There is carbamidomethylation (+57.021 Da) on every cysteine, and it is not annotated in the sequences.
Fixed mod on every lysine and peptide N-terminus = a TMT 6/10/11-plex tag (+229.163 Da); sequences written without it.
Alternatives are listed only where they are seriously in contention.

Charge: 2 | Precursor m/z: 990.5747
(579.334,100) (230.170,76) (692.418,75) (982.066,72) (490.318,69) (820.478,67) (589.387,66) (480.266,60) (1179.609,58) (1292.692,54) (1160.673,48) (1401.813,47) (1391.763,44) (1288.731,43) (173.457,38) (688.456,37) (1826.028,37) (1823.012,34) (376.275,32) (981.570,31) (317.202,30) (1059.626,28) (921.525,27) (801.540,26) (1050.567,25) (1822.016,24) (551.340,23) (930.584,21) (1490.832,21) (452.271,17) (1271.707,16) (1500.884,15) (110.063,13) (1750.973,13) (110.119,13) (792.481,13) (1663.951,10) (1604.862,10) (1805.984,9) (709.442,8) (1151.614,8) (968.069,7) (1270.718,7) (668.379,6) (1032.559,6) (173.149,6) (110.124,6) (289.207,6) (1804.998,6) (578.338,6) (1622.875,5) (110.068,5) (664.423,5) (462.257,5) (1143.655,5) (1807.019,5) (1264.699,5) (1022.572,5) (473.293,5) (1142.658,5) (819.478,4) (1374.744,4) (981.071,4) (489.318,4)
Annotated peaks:
230.170	cleaved tag
289.207	a1
317.202	b1
376.275	y1
452.271	a2
462.257	b2-H2O
473.293	y2-NH3
480.266	b2
490.318	y2
551.340	a3
579.334	b3
589.387	y3
664.423	a4
688.456	y4
692.418	b4
792.481	a5
801.540	y5
820.478	b5
921.525	b6
930.584	y6
981.570	precursor-H2O++
982.066	precursor-NH3++
1022.572	a7
1032.559	b7-H2O
1050.567	b7
1059.626	y7
1142.658	y8-H2O
1143.655	y8-NH3
1151.614	a8
1160.673	y8
1179.609	b8
1264.699	a9
1270.718	y9-H2O
1271.707	y9-NH3
1288.731	y9
1292.692	b9
1374.744	b10-NH3
1391.763	b10
1401.813	y10
1490.832	b11
1500.884	y11
1604.862	b12
1663.951	y12
Sequence: SYVLQTEELVVNK
P(correct): 99%
PTMs: only the fixed ones; Formula: C84[13C]8H152N18[15N]2O27; Theoretical neutral mass: 1979.1345 Da; Precursor error: +0.2 ppm; Matched intensity: 84%; Bonds covered: 12 of 12; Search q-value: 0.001; Organism: Homo sapiens; Stretches of unproven order: none

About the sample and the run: The material is from Homo sapiens. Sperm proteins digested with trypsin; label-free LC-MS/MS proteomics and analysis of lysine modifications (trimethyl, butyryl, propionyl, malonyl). Sample conditions: material: sperm from semen; clinical group: normal. The proteins had been digested by trypsin. Spectra were recorded on Orbitrap Fusion using HCD fragmentation.